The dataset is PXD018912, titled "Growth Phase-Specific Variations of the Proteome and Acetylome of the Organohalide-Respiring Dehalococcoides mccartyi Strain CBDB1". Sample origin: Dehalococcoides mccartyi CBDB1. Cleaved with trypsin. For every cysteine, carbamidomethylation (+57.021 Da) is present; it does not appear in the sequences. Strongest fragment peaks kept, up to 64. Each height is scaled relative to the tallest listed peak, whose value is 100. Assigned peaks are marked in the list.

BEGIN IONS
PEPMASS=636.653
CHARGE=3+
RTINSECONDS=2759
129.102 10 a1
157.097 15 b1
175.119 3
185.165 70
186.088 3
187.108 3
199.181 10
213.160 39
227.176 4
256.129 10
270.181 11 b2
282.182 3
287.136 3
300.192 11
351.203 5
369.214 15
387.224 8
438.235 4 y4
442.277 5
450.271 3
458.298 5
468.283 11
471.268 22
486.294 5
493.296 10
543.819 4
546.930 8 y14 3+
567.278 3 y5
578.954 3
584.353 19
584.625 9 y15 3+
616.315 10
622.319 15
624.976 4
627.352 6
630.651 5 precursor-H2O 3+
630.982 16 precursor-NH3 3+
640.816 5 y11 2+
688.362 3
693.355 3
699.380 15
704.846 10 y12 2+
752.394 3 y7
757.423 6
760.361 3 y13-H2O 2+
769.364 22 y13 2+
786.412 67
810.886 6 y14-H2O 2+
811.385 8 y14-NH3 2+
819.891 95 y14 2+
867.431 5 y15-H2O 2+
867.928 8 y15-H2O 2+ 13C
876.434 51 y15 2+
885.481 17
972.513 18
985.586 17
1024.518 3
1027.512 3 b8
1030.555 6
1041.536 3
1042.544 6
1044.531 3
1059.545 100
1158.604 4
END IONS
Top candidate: (carb)-LLTEQNREEGKEGAYK, strong, 85%
Elemental formula: C80H130N24O30; Share of listed intensity explained: 34%; Bonds covered: 9 of 15; Protein: Uncharacterized protein (cbdbA410, A0A916NUC1); Location: 90-105; Measured neutral mass: 1906.937 Da; Order not shown by the fragments: N6-E8, G10-K11, G13-K16